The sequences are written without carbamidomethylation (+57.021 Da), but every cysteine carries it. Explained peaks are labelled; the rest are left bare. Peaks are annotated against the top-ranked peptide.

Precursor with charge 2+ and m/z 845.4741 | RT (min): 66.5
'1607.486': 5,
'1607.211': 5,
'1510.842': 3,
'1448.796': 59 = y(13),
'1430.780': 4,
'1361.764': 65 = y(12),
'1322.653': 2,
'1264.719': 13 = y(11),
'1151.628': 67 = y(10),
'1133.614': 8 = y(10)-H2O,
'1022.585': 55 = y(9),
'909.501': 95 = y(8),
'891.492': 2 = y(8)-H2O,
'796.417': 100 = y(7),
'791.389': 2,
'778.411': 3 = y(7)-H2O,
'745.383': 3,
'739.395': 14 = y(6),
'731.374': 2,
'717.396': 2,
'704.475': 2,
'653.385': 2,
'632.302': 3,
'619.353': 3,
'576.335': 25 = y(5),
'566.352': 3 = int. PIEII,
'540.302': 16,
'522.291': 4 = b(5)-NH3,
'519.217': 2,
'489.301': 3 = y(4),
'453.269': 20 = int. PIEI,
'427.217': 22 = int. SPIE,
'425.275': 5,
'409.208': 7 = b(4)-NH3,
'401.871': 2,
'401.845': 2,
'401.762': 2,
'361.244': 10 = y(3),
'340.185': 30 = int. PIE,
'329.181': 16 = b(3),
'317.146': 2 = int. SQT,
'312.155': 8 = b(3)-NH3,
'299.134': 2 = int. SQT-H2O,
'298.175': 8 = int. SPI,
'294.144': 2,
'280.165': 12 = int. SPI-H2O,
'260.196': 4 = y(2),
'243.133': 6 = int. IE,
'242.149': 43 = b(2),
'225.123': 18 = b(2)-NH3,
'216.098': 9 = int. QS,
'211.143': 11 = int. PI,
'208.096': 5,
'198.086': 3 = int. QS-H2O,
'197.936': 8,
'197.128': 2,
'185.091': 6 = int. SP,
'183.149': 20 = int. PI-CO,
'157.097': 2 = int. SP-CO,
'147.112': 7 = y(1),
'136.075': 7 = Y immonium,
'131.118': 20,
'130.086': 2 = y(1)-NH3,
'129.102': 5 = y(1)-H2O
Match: LQSPIEIIGYSQTLK [confident]
Share of listed intensity explained: 88% | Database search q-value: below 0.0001 | Protein's organism: Schistosoma mansoni

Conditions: Species: Schistosoma mansoni. Recorded for this sample: material: esophageal fragment of adult worm; time: adult, 45 days after mouse infection. Digestion enzyme: trypsin. Analysis was carried out on Q Exactive HF.